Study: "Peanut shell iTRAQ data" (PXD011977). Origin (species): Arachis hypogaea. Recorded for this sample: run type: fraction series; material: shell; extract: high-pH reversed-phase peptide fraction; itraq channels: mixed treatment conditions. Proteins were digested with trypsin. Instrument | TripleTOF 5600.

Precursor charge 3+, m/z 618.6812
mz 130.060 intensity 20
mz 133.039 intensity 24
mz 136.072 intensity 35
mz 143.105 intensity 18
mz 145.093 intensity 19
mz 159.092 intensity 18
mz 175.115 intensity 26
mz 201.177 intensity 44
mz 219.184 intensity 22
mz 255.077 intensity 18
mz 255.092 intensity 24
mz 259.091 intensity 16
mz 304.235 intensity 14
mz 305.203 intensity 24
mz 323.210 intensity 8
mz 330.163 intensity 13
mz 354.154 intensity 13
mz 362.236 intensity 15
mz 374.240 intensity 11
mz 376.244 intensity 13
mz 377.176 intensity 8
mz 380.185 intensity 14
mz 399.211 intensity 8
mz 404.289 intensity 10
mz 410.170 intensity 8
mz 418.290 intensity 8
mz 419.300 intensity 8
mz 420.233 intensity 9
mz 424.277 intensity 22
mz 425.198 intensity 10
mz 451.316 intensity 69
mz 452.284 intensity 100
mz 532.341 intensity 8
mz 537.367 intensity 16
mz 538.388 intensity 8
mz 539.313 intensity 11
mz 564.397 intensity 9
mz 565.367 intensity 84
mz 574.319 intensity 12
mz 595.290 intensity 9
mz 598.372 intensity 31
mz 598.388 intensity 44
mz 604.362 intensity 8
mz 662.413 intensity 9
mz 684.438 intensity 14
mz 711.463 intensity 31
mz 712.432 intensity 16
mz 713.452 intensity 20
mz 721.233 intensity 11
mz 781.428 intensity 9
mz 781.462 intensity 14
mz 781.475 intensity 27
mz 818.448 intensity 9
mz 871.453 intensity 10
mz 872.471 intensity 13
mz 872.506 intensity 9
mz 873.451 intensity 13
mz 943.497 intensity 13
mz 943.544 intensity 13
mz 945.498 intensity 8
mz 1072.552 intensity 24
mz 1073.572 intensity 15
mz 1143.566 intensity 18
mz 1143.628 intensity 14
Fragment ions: 451.316 is y1 +K(itraq8); 598.388 is y2 +F; 711.463 is y3 +I; 452.284 is b1 +(itraq8)-F; 565.367 is b2 +L; 712.432 is b3 +F; 872.471 is b4 +C(cam); 943.497 is b5 +A; 1072.552 is b6 +E; 1143.566 is b7 +A; 537.367 is a2; 684.438 is a3
Candidates, best first: {"(itraq8)-FLFC(cam)AEAIFK(itraq8)": "near certain"}
Elemental formula: C75[13C]14H136N18[15N]2O20S
Calculated monoisotopic mass: 1853.0371 Da
Precursor error: -8.3 ppm
Intensity explained: 36%
Bonds covered: 9 of 9